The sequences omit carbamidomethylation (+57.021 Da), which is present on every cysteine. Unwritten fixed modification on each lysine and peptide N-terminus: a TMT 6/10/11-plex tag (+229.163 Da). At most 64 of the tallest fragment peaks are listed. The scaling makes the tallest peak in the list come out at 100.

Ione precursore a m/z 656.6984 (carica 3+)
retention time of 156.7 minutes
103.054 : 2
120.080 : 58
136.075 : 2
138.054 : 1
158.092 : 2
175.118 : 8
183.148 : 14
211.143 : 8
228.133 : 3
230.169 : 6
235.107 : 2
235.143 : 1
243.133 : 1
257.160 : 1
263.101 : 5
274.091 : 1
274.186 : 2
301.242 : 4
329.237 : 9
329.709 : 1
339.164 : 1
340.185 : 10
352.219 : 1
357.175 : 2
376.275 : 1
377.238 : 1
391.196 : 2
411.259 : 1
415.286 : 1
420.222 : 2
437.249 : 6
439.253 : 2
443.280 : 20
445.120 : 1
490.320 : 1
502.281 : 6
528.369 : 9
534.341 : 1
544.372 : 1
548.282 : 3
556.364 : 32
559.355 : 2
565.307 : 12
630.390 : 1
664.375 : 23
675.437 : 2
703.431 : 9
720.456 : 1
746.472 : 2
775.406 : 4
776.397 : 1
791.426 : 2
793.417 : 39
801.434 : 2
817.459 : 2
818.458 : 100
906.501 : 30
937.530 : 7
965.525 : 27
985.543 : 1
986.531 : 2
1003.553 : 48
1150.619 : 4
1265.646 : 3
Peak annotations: 175.118 = y1, 274.186 = y2, 437.249 = y3, 565.307 = y4, 664.375 = y5, 793.417 = y6, 906.501 = y7, 1003.553 = y8, 502.281 = y8++, 1150.619 = y9, 1265.646 = y10, 329.237 = b1, 443.280 = b2, 556.364 = b3, 703.431 = b4, 818.458 = b5, 965.525 = b6, 158.092 = y1-NH3, 257.160 = y2-NH3, 420.222 = y3-NH3, 548.282 = y4-NH3, 775.406 = y6-H2O, 776.397 = y6-NH3, 985.543 = y8-H2O, 986.531 = y8-NH3, 801.434 = b5-NH3, 301.242 = a1, 415.286 = a2, 528.369 = a3, 675.437 = a4, 937.530 = a6, 183.148 = int. PL-CO, 211.143 = int. PL, 228.133 = int. NL, 235.107 = int. FD-CO, 243.133 = int. LE, 263.101 = int. FD, 339.164 = int. EVQ-H2O, 340.185 = int. PLE, 357.175 = int. EVQ, 391.196 = int. VQY, 439.253 = int. PLEV, 120.080 = imm(F), 136.075 = imm(Y), 230.169 = whole tag
Assignment: VNLFDFPLEVQYVR
Estimated probability: 99%
Modifications: only the fixed ones
Calculated mass: 1967.0719 Da
Precursor error: +0.7 ppm
Intensity explained: 95%
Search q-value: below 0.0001
Precursor neutral mass: 1967.073 Da

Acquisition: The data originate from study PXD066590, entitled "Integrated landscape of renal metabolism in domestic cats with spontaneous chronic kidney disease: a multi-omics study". Organism of origin: Felis catus. Experimental condition: material: kidney cortex. Enzyme: trypsin. What were the spectra measured on? Orbitrap Fusion Lumos.